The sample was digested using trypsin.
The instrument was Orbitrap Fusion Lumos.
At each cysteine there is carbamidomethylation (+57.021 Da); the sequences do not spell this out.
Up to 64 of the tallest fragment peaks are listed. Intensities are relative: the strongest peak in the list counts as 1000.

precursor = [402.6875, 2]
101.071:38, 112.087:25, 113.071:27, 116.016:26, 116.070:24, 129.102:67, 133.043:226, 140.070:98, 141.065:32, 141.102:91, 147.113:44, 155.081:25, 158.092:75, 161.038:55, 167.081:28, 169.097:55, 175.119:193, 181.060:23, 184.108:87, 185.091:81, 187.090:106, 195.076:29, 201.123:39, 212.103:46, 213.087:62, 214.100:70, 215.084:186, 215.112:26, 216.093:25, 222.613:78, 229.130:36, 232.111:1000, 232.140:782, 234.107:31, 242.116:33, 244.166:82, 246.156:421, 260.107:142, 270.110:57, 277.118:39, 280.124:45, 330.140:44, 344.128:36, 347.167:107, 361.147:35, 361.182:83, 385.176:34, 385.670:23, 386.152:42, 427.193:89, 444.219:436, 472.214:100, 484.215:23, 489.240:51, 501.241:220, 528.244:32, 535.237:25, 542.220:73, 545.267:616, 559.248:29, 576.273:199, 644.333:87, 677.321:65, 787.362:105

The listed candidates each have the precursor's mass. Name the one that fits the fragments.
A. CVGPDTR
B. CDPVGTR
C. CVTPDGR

C (CVTPDGR). Match counts for b and y ions: 4 for A, 2 for B and 8 for C.

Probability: 0.99
Peak assignments:
y1 175.119
y2 232.140
y3 347.167
y4 444.219
y4 2+ 222.613
y5 545.267
y6 644.333
b2 260.107
y1-NH3 158.092
y2-NH3 215.112
y3-NH3 330.140
y4-NH3 427.193
y4-NH3 2+ 214.100
y5-NH3 528.244
a1 133.043
a2 232.111
int PD-CO 185.091
int VT 201.123
int PD 213.087
int PDG 270.110
immonium R-NH3 112.087